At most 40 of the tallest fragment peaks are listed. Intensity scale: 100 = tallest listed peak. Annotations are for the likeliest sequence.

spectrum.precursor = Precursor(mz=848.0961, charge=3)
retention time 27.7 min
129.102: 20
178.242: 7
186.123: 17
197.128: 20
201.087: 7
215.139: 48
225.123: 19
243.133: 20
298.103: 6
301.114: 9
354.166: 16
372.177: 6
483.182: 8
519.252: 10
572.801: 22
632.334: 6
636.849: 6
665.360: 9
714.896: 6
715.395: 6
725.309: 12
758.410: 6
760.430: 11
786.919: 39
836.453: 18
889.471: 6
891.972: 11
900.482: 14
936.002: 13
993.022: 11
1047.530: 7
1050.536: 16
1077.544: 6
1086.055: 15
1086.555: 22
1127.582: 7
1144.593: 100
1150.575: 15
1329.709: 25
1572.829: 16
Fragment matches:
ion	m/z
int GK	186.123
int EA	201.087
a2	215.139
b2-H2O	225.123
b2	243.133
int ADN	301.114
b3-H2O	354.166
b3	372.177
y4	519.252
y10++	572.801
y5	632.334
y11++	636.849
y12++	665.360
y13++	714.896
y13++ iso1	715.395
b7-H2O	725.309
y14++	758.410
y6	760.430
y15++	786.919
y16++	836.453
y7	889.471
y17-NH3++	891.972
y17++	900.482
y18++	936.002
y19++	993.022
y20++	1050.536
y21-NH3++	1077.544
y21++	1086.055
y21++ iso1	1086.555
y10	1144.593
y22++	1150.575
y12	1329.709
y15	1572.829
Assignment: ELEADNAQVGSVGKPSAEKLEQSR 99%
Modified residues: none | Chemical formula: C105H176N32O41 | Calculated monoisotopic mass: 2541.2671 Da | Error: -0.2 ppm | Explained intensity: 88% | Protein: DNA mismatch repair protein MutS (mutS, A0AAD1BGT8) | Protein's organism: Prevotella intermedia | Measured neutral mass: 2541.266 Da | Residues whose order the peaks leave open: E1-L2, P15-A17, E21-R24

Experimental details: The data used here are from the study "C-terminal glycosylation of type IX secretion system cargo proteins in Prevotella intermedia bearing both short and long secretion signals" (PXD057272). The sample was obtained from Prevotella intermedia ATCC 25611 = DSM 20706. Recorded for this sample: strain: ATCC 25611; medium: brain-heart infusion and tryptic soy broth with hemin, vitamin K and cysteine; time: 24 h growth. The protein sample was treated with trypsin for digestion. Instrument | Orbitrap Fusion Lumos.